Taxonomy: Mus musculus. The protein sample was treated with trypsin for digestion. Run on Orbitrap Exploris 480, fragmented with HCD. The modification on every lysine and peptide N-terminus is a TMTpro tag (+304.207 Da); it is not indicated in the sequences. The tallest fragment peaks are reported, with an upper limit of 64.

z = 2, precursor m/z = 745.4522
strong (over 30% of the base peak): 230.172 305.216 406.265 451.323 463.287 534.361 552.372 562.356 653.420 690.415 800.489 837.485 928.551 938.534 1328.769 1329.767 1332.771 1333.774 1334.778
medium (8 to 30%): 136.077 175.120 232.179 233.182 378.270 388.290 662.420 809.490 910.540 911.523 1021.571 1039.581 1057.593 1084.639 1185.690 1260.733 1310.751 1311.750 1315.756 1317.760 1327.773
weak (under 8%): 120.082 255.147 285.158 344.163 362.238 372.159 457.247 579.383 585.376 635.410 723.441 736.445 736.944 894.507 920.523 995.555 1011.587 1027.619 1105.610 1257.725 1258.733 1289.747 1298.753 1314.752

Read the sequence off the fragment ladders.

Neutral mass 1488.890 Da (precursor m/z 745.4522, 2+).

The y ladder begins at 19.018 (water plus a proton) and is read from the C-terminus:
y1 451.323: +432.305 = K(+304.21)
y2 552.372: +101.049 = T
y3 653.420: +101.048 = T
y4 800.489: +147.069 = F
y5 928.551: +128.062 = Q
y6 1027.619: +99.068 = V
y7 1084.639: +57.020 = G
Last y ion to whole peptide (MH+): 405.26 = T with the terminal +304.21

Reading the b ions from the N-terminus, with a proton (1.007) as the start:
b1 406.265: +405.258 = T with the terminal +304.21
b2 463.287: +57.022 = G
b3 562.356: +99.069 = V
b4 690.415: +128.059 = Q
b5 837.485: +147.070 = F
b6 938.534: +101.049 = T
b7 1039.581: +101.047 = T
Last b -> MH+ - H2O (whole peptide): 432.31 = K(+304.21)

Peptide matched to the spectrum: TGVQFTTK, computed mass 1488.880 Da.

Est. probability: 0.99
Explained peaks: y1 +K (451.323), y2 +T (552.372), y3 +T (653.420), y4 +F (800.489), y5 +Q (928.551), y6 +V (1027.619), y7 +G (1084.639), b1 +T (406.265), b2 +G (463.287), b3 +V (562.356), b4 +Q (690.415), b5 +F (837.485), b6 +T (938.534), b7 +T (1039.581), y3-H2O (635.410), y5-H2O (910.540), y5-NH3 (911.523), b6-H2O (920.523), b7-H2O (1021.571), a1 (378.270), a3 (534.361), a4 (662.420), a5 (809.490), a7 (1011.587), precursor-H2O++ (736.445), precursor-NH3++ (736.944), internal-GVQ (285.158), immonium F (120.082), cleaved tag (305.216)